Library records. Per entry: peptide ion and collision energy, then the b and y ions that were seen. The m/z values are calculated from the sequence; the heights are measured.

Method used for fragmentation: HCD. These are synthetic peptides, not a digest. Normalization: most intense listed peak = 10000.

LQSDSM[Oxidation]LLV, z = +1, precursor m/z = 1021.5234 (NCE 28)
242.150(2200) "b2+"
329.182(600) "b3+"
344.254(300) "y3+"
444.209(1600) "b4+"
491.290(900) "y4+"
531.241(1200) "b5+"
578.322(500) "y5+"
678.276(6699) "b6+"
780.381(700) "y7+"
791.360(10000) "b7+"
904.444(4900) "b8+"
908.439(400) "y8+"

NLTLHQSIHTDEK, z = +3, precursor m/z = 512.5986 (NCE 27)
147.113(1100) "y1+"
228.134(1500) "b2+"
276.155(2400) "y2+"
315.148(200) "y5++"
329.182(500) "b3+"
371.690(200) "y6++"
479.235(500) "y8++"
492.230(700) "y4+"
547.765(3899) "y9++"
604.307(2100) "y10++"
629.289(1400) "y5+"
630.820(2700) "b11++"
654.831(10000) "y11++"
695.341(700) "b12++"
711.373(1200) "y12++"
742.373(300) "y6+"
829.405(700) "y7+"
957.464(600) "y8+"

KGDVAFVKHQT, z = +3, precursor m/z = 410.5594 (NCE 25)
120.066(2373) "y1+"
248.124(1525) "y2+"
301.151(1186) "b3+"
306.677(1864) "y5++"
380.211(2711) "y6++"
385.183(3729) "y3+"
400.219(3051) "b4+"
415.730(2373) "y7++"
465.264(1864) "y8++"
471.256(5422) "b5+"
491.777(5592) "b9++"
513.278(5592) "y4+"
522.777(1525) "y9++"
551.288(10000) "y10++"
555.806(1864) "b10++"
612.346(4235) "y5+"
618.325(4575) "b6+"
717.393(1186) "b7+"
759.415(2541) "y6+"
830.452(1186) "y7+"
845.488(1016) "b8+"

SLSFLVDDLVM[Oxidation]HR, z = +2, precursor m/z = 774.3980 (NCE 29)
175.119(1600) "y1+"
201.123(3601) "b2+"
288.155(3501) "b3+"
312.178(2100) "y2+"
435.224(2300) "b4+"
451.213(300) "y7++"
459.213(3101) "y3+"
500.748(1100) "y8++"
548.308(2800) "b5+"
557.290(2800) "y9++"
558.282(2100) "y4+"
630.824(3999) "y10++"
647.376(900) "b6+"
671.366(2200) "y5+"
674.340(7900) "y11++"
730.882(600) "y12++"
762.403(500) "b7+"
786.393(3401) "y6+"
877.430(600) "b8+"
901.420(10000) "y7+"
990.514(200) "b9+"
1000.488(9702) "y8+"
1089.583(100) "b10+"
1113.572(3799) "y9+"
1260.641(1000) "y10+"
1347.673(1400) "y11+"
1373.677(100) "b12+"

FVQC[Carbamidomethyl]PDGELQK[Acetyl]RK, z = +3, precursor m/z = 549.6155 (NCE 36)
147.113(1400) "y1+"
247.144(1500) "b2+"
303.214(400) "y2+"
357.735(400) "y5++"
375.203(400) "b3+"
450.767(4399) "y7++"
473.319(1300) "y3+"
508.280(1500) "y8++"
556.807(10000) "y9++"
601.378(2000) "y4+"
636.822(3000) "y10++"
714.462(2600) "y5+"
750.385(500) "y12++"
843.505(500) "y6+"
900.526(4500) "y7+"
1015.553(2900) "y8+"
1112.606(8501) "y9+"
1272.636(1000) "y10+"

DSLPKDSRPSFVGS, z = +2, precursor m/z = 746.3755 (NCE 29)
203.066(600) "b2+"
316.150(200) "b3+"
540.278(300) "y10++"
588.804(10000) "y11++"
593.293(400) "y6+"
645.346(1400) "y12++"
656.325(600) "b6+"
688.862(1801) "y13++"
693.854(600) "b13++"
749.394(200) "y7+"
836.426(1400) "y8+"
899.458(400) "b8+"
951.453(1500) "y9+"
1079.548(600) "y10+"
1176.601(3999) "y11+"

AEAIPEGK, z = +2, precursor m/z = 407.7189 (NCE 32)
147.113(100) "y1+"
201.087(3999) "b2+"
204.134(2700) "y2+"
215.618(200) "y4++"
272.124(2000) "b3+"
333.177(600) "y3+"
430.230(10000) "y4+"
543.314(700) "y5+"
614.351(1600) "y6+"
743.393(200) "y7+"

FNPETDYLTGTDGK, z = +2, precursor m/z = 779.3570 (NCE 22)
204.134(100) "y2+"
262.119(1801) "b2+"
477.230(300) "y5+"
488.214(100) "b4+"
578.278(400) "y6+"
648.801(10000) "y12++"
691.362(200) "y7+"
705.823(300) "y13++"
854.425(200) "y8+"
969.452(300) "y9+"
1070.500(500) "y10+"
1199.543(100) "y11+"
1296.595(1801) "y12+"

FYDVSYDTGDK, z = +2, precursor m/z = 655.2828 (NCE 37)
147.113(1400) "y1+"
262.140(1600) "y2+"
311.139(2600) "b2+"
319.161(4099) "y3+"
420.209(10000) "y4+"
426.166(4900) "b3+"
535.236(4299) "y5+"
698.299(2800) "y6+"
785.331(6899) "y7+"
884.400(2900) "y8+"
999.427(5400) "y9+"
1162.490(900) "y10+"